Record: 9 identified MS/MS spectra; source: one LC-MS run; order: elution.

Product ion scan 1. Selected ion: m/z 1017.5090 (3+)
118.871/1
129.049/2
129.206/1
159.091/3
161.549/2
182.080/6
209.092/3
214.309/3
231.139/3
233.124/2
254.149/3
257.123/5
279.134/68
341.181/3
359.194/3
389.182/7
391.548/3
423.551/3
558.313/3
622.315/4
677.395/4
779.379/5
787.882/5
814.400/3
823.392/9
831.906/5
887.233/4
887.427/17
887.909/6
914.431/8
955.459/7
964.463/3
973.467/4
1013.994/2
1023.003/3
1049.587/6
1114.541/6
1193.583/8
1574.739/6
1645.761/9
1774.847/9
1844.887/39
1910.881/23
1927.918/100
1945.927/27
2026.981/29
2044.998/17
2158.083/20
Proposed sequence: ETLETLIAHHEDANAQATVLSASIQQPY
Match probability: 0.90
Next best: none found
Elemental formula: C132H208N36O47; Calculated mass: 3049.4993 Da; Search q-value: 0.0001; From protein: Bifunctional protein GlmU (glmU, Q99WA4); Specificity: one end was not made by the enzyme; Residues whose order the peaks leave open: E1-N14, S21-Q26
Ions assigned: [(182.080, "y1"), (257.123, "int QQ"), (279.134, "y2"), (359.194, "int LSAS"), (389.182, "y3-H2O"), (787.882, "b14^2+"), (814.400, "b15-H2O^2+"), (823.392, "b15^2+"), (887.427, "b16^2+"), (914.431, "b17-NH3^2+"), (964.463, "b18-H2O^2+"), (973.467, "b18^2+"), (1013.994, "b19-H2O^2+"), (1023.003, "b19^2+"), (1114.541, "b21-NH3^2+"), (1193.583, "b23-NH3^2+"), (1574.739, "b14"), (1645.761, "b15"), (1844.887, "b17"), (1927.918, "b18-H2O"), (1945.927, "b18"), (2026.981, "b19-H2O"), (2044.998, "b19"), (2158.083, "b20")]

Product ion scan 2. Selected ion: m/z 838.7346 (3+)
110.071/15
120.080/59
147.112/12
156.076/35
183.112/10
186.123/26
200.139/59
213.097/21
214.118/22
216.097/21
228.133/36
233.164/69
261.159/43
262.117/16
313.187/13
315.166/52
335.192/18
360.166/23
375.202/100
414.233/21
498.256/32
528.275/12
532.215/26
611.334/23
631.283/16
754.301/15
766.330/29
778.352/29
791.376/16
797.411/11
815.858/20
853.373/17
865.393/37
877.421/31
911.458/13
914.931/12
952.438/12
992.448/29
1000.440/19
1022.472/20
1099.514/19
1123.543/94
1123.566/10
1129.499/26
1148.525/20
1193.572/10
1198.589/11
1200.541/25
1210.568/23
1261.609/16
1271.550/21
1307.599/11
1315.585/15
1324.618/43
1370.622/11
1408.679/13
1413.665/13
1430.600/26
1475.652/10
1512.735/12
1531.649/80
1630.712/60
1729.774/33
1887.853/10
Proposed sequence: NLFIEDSEQLNSPDNWLYSTK at M+1
Match probability: 0.99
Next best: none found
Elemental formula: C112H165N27O39; Calculated mass: 2512.1758 Da; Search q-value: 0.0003; Residues whose order the peaks leave open: N1-L2, I4-L10, P13-D14, S19-T20
Ions assigned: [(120.080, "immonium F"), (147.112, "y1"), (200.139, "a2"), (228.133, "b2"), (315.166, "int LNS"), (335.192, "y3"), (375.202, "b3"), (498.256, "y4"), (611.334, "y5"), (797.411, "y6"), (911.458, "y7"), (1123.543, "y9"), (1210.568, "y10"), (1307.599, "y11-NH3"), (1324.618, "y11")]

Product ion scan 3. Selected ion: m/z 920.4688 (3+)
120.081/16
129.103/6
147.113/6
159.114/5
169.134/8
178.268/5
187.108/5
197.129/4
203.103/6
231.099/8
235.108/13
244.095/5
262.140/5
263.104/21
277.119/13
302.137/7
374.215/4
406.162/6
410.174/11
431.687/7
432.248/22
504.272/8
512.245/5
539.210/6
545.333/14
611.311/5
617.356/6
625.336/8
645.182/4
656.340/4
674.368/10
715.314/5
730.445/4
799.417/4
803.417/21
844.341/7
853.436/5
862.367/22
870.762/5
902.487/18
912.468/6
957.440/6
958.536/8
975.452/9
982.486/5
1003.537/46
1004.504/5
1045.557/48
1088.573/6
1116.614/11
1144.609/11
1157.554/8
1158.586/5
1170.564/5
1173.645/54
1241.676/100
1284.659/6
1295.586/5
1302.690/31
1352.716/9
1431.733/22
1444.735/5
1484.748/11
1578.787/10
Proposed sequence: TEAGGDALM(+15.99)ILSVDQPVSNNIIDELK at M+1
Match probability: 0.99
Next best: none found
Elemental formula: C117H196N30O44S; Calculated mass: 2757.3742 Da; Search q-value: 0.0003; Residues whose order the peaks leave open: T1-E2, G4-L8, L11-V13, D14-Q15, D23-L25
Ions assigned: [(129.103, "y1-H2O"), (147.113, "y1"), (203.103, "a2"), (231.099, "b2"), (244.095, "int GDA"), (302.137, "b3"), (374.215, "int LM(+15.99)I"), (504.272, "y4"), (617.356, "y5"), (625.336, "int PVSNNI"), (715.314, "b8"), (730.445, "y6"), (844.341, "b9-H2O"), (862.367, "b9"), (957.440, "b10-H2O"), (958.536, "y8"), (975.452, "b10"), (1045.557, "y9"), (1144.609, "y10"), (1157.554, "b12-H2O"), (1241.676, "y11"), (1352.716, "y12-NH3"), (1484.748, "y13")]

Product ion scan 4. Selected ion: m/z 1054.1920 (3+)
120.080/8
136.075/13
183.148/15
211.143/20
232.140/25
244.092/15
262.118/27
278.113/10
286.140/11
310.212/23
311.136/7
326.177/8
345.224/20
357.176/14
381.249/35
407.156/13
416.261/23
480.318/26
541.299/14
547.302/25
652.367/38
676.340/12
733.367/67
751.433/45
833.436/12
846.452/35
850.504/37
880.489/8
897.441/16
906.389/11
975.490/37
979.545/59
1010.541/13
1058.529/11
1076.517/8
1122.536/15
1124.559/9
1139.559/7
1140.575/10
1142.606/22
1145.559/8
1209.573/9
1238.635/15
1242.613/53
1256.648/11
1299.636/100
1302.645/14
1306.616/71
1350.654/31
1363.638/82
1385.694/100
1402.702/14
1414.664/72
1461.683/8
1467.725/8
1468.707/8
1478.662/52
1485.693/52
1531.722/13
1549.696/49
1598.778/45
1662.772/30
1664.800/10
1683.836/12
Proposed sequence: PIVAVGDVVEYNEILADGPSM(+15.99)ELGEMALGR
Match probability: 0.99
Next best: none found
Elemental formula: C137H222N34O47S2; Calculated mass: 3159.5468 Da; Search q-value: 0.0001; From protein: DNA-directed RNA polymerase subunit beta (rpoB, Q932F8); Residues whose order the peaks leave open: P1-I2, G6-D7, G29-R30
Ions assigned: [(136.075, "immonium Y"), (183.148, "a2"), (211.143, "b2"), (232.140, "y2"), (244.092, "int NE"), (278.113, "int YN"), (310.212, "b3"), (345.224, "y3"), (357.176, "int NEI"), (381.249, "b4"), (407.156, "int EYN"), (416.261, "y4"), (480.318, "b5"), (547.302, "y5"), (652.367, "b7"), (676.340, "y6"), (733.367, "y7"), (751.433, "b8"), (846.452, "y8"), (850.504, "b9"), (975.490, "y9"), (979.545, "b10"), (1058.529, "y10-CH4SO"), (1122.536, "y10"), (1142.606, "b11"), (1145.559, "y11-CH4SO"), (1209.573, "y11"), (1238.635, "b12-H2O"), (1242.613, "y12-CH4SO"), (1256.648, "b12"), (1299.636, "y13-CH4SO"), (1306.616, "y12"), (1363.638, "y13"), (1385.694, "b13"), (1414.664, "y14-CH4SO"), (1478.662, "y14"), (1485.693, "y15-CH4SO"), (1549.696, "y15"), (1598.778, "y16-CH4SO"), (1662.772, "y16")]

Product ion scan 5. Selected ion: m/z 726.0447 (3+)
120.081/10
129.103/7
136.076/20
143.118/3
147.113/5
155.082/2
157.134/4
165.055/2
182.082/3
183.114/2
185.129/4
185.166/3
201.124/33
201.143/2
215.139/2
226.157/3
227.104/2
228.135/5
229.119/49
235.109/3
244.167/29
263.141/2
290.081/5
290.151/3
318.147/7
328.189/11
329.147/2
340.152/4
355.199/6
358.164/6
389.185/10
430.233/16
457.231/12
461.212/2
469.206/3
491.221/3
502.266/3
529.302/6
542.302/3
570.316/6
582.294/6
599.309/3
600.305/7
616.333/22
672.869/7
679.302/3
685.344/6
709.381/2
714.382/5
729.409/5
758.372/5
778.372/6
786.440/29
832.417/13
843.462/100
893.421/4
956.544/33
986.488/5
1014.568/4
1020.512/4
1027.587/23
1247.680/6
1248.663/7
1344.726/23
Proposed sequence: DLVELDFPGYAIGGLSVGEPK
Match probability: 0.99
Next best: none found
Elemental formula: C100H154N22O32; Calculated mass: 2175.1100 Da; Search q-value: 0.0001; From protein: Queuine tRNA-ribosyltransferase (tgt, P66904); Residues whose order the peaks leave open: D1-L2, G18-E19
Ions assigned: [(120.081, "immonium F"), (129.103, "y1-H2O"), (136.076, "immonium Y"), (147.113, "y1"), (155.082, "int PG"), (157.134, "int AI-CO"), (185.129, "int AI"), (201.124, "a2"), (226.157, "y2-H2O"), (227.104, "int EP"), (228.135, "int IGG"), (229.119, "b2"), (235.109, "int YA"), (244.167, "y2"), (318.147, "int PGY"), (328.189, "b3"), (340.152, "int ELD-H2O"), (355.199, "y3-H2O"), (358.164, "int ELD"), (389.185, "int PGYA"), (430.233, "y4"), (457.231, "b4"), (502.266, "int PGYAI"), (529.302, "y5"), (570.316, "b5"), (599.309, "y6-NH3"), (616.333, "y6"), (672.869, "y14^2+"), (685.344, "b6"), (729.409, "y7"), (786.440, "y8"), (832.417, "b7"), (843.462, "y9"), (956.544, "y10"), (986.488, "b9"), (1027.587, "y11"), (1247.680, "y13"), (1344.726, "y14")]

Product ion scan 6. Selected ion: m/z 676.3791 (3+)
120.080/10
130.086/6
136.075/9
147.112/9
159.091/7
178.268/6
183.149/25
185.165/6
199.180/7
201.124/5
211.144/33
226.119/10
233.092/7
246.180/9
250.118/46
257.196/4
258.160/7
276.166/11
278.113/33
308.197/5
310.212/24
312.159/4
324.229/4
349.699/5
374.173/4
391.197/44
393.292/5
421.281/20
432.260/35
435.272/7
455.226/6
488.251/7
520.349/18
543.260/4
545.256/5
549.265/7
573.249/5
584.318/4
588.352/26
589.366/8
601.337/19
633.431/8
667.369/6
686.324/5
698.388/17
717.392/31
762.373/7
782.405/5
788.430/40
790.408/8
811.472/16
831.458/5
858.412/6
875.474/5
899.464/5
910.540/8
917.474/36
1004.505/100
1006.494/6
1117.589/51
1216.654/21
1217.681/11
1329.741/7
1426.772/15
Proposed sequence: NYLPLPIVISEAEGVWVK
Match probability: 0.99
Next best: none found
Elemental formula: C97H151N21O26; Calculated mass: 2026.1139 Da; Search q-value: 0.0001; From protein: Ornithine aminotransferase 2 (rocD2, P60297); Specificity: one end was not made by the enzyme; Residues whose order the peaks leave open: N1-Y2, G14-V15
Ions assigned: [(130.086, "y1-NH3"), (136.075, "immonium Y"), (147.112, "y1"), (159.091, "immonium W"), (183.149, "int LP-CO"), (201.124, "int IS"), (211.144, "int LP"), (246.180, "y2"), (250.118, "a2"), (278.113, "b2"), (308.197, "int PLP"), (310.212, "int PIV"), (324.229, "int LPL"), (374.173, "b3-NH3"), (391.197, "b3"), (421.281, "int LPLP"), (432.260, "y3"), (488.251, "b4"), (520.349, "int PLPIV"), (588.352, "y5"), (601.337, "b5"), (633.431, "int PLPIVI"), (698.388, "b6"), (717.392, "y6"), (788.430, "y7"), (811.472, "b7"), (899.464, "y8-H2O"), (910.540, "b8"), (917.474, "y8"), (1004.505, "y9"), (1117.589, "y10"), (1216.654, "y11"), (1329.741, "y12")]

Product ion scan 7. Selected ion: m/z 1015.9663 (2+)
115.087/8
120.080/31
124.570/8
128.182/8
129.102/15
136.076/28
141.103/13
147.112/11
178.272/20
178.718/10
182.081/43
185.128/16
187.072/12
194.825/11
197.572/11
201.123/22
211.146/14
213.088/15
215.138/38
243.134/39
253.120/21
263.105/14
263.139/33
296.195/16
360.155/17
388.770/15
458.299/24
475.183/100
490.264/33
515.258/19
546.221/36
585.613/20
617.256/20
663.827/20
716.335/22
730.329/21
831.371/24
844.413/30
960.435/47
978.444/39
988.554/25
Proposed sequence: EIVSEGTDFPDFDAALAAY
Match probability: 0.90
Next best: none found
Elemental formula: C92H131N19O33; Calculated mass: 2029.9157 Da; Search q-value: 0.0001; From protein: Thiol peroxidase (tpx, P66954); Specificity: one end was not made by the enzyme; Residues whose order the peaks leave open: E1-I2, V3-T7, P10-A17
Ions assigned: [(120.080, "immonium F"), (136.076, "immonium Y"), (182.081, "y1"), (215.138, "a2"), (243.134, "b2"), (253.120, "y2"), (360.155, "int DFP"), (475.183, "int DFPD"), (546.221, "int PDFDA"), (617.256, "int PDFDAA"), (716.335, "b7"), (831.371, "b8"), (960.435, "b9-H2O"), (978.444, "b9")]

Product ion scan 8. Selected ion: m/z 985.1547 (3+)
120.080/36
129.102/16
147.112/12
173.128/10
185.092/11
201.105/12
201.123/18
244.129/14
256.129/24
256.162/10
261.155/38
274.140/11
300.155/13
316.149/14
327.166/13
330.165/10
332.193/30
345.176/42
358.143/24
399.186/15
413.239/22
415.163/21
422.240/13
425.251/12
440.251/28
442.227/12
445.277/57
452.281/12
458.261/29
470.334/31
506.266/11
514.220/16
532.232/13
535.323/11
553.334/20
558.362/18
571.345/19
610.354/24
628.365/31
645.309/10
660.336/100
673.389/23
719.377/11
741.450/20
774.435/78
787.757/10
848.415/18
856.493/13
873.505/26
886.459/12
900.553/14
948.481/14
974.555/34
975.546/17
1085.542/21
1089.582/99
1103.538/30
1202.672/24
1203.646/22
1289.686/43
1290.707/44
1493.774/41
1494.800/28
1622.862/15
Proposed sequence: TTAALLGIDSC(+57.02)PMEGFSLDTVTDILANK
Match probability: 0.99
Next best: none found
Elemental formula: C127H209N31O45S2; Calculated mass: 2952.4460 Da; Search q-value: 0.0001; From protein: Putative NAD(P)H nitroreductase SAV2523 (SAV2523, Q99RB2); Specificity: one end was not made by the enzyme; Residues whose order the peaks leave open: T1-A3, D9-C11, P12-E14, G15-F16
Ions assigned: [(120.080, "immonium F"), (129.102, "y1-H2O"), (147.112, "y1"), (173.128, "int SL-CO"), (185.092, "b2-H2O"), (201.123, "int SL"), (244.129, "y2-NH3"), (256.129, "b3-H2O"), (261.155, "y2"), (274.140, "b3"), (316.149, "int IDS"), (327.166, "b4-H2O"), (330.165, "int LDT"), (332.193, "y3"), (345.176, "b4"), (358.143, "int PME"), (413.239, "int DILA"), (415.163, "int PMEG"), (440.251, "b5-H2O"), (445.277, "y4"), (458.261, "b5"), (553.334, "b6-H2O"), (558.362, "y5"), (571.345, "b6"), (610.354, "b7-H2O"), (628.365, "b7"), (673.389, "y6"), (741.450, "b8"), (774.435, "y7"), (873.505, "y8"), (974.555, "y9"), (1085.542, "b11-H2O"), (1089.582, "y10"), (1103.538, "b11"), (1202.672, "y11"), (1289.686, "y12"), (1493.774, "y14")]

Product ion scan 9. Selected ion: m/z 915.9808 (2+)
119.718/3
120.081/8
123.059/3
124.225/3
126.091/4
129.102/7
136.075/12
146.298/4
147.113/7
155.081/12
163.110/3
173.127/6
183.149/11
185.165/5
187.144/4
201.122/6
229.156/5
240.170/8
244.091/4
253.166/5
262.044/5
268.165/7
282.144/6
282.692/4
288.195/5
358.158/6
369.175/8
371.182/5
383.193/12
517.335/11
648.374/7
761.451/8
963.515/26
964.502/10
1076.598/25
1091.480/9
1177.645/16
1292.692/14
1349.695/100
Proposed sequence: DVGPIGDTLSDLMSK(+42.01)LK
Match probability: 0.90
Next best: none found
Elemental formula: C79H135N19O28S; Calculated mass: 1829.9445 Da; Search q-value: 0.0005; From protein: TelA-like protein SAV1406 (SAV1406, P60107); Residues whose order the peaks leave open: D1-P4, G6-D7, S10-D11, S14-L16
Ions assigned: [(126.091, "immonium K(ac)-NH3"), (129.102, "y1-H2O"), (147.113, "y1"), (155.081, "int GP"), (173.127, "int LS-CO"), (201.122, "int LS"), (268.165, "int GPI"), (369.175, "b4"), (383.193, "int PIGD"), (517.335, "y4"), (648.374, "y5"), (761.451, "y6"), (963.515, "y8"), (1076.598, "y9"), (1177.645, "y10"), (1349.695, "y12")]

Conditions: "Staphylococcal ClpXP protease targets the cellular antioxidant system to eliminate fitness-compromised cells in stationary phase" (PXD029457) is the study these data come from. Sample origin: Staphylococcus aureus. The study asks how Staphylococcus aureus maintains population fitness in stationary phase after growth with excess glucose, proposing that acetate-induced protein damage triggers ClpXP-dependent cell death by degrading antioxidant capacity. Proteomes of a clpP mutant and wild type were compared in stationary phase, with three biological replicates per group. Cleavage enzyme: trypsin. Note that the instrument was Orbitrap Fusion Lumos.